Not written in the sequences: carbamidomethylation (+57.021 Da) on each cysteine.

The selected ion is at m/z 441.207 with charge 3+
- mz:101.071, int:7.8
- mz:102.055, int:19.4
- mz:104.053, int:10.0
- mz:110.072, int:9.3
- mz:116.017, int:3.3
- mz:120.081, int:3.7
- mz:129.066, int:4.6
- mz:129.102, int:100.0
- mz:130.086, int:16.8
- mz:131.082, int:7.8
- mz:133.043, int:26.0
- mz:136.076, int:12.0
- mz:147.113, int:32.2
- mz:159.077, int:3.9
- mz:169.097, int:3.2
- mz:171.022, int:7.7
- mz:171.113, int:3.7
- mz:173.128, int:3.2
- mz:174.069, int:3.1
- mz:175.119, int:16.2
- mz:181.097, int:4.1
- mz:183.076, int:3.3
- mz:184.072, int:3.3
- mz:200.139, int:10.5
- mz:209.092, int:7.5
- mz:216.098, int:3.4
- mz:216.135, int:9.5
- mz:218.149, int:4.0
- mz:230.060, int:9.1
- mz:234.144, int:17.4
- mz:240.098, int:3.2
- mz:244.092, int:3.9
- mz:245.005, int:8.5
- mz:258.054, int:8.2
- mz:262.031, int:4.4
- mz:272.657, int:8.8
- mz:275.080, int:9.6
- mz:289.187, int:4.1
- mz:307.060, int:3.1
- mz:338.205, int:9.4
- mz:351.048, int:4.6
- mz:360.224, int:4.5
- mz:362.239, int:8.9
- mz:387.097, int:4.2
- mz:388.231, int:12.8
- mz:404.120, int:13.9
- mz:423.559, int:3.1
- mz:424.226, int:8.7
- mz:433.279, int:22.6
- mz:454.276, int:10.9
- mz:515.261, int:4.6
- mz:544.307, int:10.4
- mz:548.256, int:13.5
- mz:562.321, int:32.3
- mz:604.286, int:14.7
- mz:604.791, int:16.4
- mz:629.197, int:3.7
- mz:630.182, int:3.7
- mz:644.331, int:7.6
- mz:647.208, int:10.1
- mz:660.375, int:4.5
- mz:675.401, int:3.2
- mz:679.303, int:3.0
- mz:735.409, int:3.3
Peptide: CNEAGDIEAKSK
Confidence in the match: 99%
Could also be: none
Intensity explained: 63%; Source protein: Protein FRG1 (FRG1, Q14331); Species: Homo sapiens; Measured neutral mass: 1320.599 Da
Peak identities: y1 = 147.113 | y2 = 234.144 | y3 = 362.239 | y4 = 433.279 | y5 = 562.321 | y6 = 675.401 | y6^2 = 338.205 | y8^2 = 424.226 | b2 = 275.080 | b3 = 404.120 | b6 = 647.208 | y1-18 = 129.102 | y1-17 = 130.086 | y2-18 = 216.135 | y5-18 = 544.307 | y5-18^2 = 272.657 | y10-18^2 = 515.261 | b2-17 = 258.054 | b3-17 = 387.097 | b6-18 = 629.197 | b6-17 = 630.182 | a1 = 133.043 | internal-AG-28 = 101.071 | internal-AG = 129.066 | internal-AK = 200.139 | internal-NE-28 = 216.098 | internal-NE = 244.092 | imm E = 102.055

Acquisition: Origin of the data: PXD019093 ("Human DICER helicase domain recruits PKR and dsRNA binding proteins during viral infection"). Species sampled: Homo sapiens. Conditions of this sample: material: cell lysate; extract: anti-MYC control immunoprecipitation. Acquisition instrument: Q Exactive.